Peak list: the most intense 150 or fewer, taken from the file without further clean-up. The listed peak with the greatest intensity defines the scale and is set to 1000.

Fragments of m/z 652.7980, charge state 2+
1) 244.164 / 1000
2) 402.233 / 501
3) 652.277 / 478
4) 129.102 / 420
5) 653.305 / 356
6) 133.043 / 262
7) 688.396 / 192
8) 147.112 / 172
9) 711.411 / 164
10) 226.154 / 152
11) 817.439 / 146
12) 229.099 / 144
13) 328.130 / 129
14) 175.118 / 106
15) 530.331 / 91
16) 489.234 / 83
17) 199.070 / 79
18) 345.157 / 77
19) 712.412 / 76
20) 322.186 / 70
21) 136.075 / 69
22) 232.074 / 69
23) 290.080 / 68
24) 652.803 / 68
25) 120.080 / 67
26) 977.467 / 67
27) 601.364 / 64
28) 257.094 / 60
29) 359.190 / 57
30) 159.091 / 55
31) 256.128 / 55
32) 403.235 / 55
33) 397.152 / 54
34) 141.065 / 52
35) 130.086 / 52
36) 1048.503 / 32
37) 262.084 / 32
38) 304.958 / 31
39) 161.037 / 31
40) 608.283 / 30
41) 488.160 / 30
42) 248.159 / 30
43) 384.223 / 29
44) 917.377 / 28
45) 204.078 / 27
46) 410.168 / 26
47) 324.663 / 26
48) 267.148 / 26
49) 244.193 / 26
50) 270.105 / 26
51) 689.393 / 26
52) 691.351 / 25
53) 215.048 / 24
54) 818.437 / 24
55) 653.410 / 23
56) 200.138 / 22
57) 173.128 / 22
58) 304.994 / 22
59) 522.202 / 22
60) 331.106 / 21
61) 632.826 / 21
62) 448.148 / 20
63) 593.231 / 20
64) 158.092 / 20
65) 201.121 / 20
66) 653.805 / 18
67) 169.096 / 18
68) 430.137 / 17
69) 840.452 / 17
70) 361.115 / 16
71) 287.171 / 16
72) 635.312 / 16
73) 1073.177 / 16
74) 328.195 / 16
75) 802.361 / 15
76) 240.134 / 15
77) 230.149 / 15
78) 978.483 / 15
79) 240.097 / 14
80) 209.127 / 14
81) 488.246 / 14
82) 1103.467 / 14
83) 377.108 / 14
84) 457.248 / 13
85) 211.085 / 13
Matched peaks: y1 +K 147.112; y2 +T 248.159; y4 +PG 402.233; y5 +K 530.331; y6 +A 601.364; y7 +S 688.396; y8 +E 817.439; y9 +C(cam) 977.467; y9²⁺ 489.234; y10 +A 1048.503; b2 +C(pyrocam)I 257.094; b3 +A 328.130; b4 +C(cam) 488.160; y1-H2O 129.102; y1-NH3 130.086; y2-H2O 230.149; y3-H2O 287.171; y4-H2O 384.223; a2 229.099; precursor²⁺ 652.803; int. PGT 256.128; int. IAC(cam) 345.157; int. AC(cam)E 361.115; int. C(cam)ES 377.108; int. AC(cam)ES 448.148; C(cam) immonium 133.043; y4 isotope 403.235; y7 isotope 689.393; y8 isotope 818.437
Sequences that fit:
  C(pyrocam)IAC(cam)ESAKPGTK	favoured

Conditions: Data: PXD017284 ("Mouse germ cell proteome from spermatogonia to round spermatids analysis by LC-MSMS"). Sample source (organism): Mus musculus. Conditions of this sample: material: male germ cells; fraction: fraction 2. Proteolysis was carried out with trypsin. Precursors were fragmented using HCD; instrument: Q Exactive HF.